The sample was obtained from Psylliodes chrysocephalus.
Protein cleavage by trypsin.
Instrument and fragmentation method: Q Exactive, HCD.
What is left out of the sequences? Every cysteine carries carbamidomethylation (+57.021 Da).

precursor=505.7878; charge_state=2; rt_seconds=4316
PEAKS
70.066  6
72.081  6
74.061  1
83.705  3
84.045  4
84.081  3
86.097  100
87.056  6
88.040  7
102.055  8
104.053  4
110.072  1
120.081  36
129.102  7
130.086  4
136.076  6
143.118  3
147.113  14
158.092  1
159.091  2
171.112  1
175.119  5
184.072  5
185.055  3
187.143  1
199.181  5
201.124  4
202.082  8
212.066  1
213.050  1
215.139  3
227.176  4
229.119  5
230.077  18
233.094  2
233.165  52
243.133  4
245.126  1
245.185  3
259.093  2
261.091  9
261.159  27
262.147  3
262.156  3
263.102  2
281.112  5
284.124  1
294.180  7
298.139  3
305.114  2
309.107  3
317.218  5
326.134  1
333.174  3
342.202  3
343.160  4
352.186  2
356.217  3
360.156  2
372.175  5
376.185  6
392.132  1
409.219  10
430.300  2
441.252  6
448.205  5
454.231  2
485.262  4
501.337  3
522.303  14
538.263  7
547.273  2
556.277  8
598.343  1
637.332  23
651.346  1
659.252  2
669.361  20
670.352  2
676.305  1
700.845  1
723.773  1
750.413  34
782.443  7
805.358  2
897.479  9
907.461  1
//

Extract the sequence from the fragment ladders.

Precursor m/z = 505.7878, charge = 2+, neutral mass = 1009.561 Da.

y ions in order from the C-terminus, measured from water plus a proton (19.018):
y1 175.119: +156.101 = R
y3 409.219: +234.100 = a gap consistent with A + Y, or F + S, or H + P
y4 522.303: +113.084 = L/I
y5 637.332: +115.029 = D
y6 750.413: +113.081 = L/I
y7 897.479: +147.066 = F
Taking the last y ion from MH+ leaves 113.09 = L/I

Sequence with mass gaps: LFLDL<gap 234.100>R. Read L as L or I.

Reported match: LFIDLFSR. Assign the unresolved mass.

234.100 = FS (calculated 234.100)
The whole peptide comes to 1009.560 Da, against 1009.561 measured.

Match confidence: 99%
Fragment ions: imm. L/I (86.097) | imm. D (88.040) | imm. F (120.081) | y1-NH3 (158.092) | y1 (175.119) | int. ID-CO (201.124) | int. ID (229.119) | a2 (233.165) | y2-NH3 (245.126) | b2 (261.159) | int. IDL (342.202) | int. FID (376.185) | y3 (409.219) | y4 (522.303) | y5 (637.332) | y6 (750.413) | y7 (897.479)
Likely co-fragmented peptide: NDILDFFK (2+), giving y1 (147.113) | b2 (230.077) | y2 (294.180) | b3 (343.160) | y3 (441.252) | y4 (556.277) | y5 (669.361) | y6 (782.443)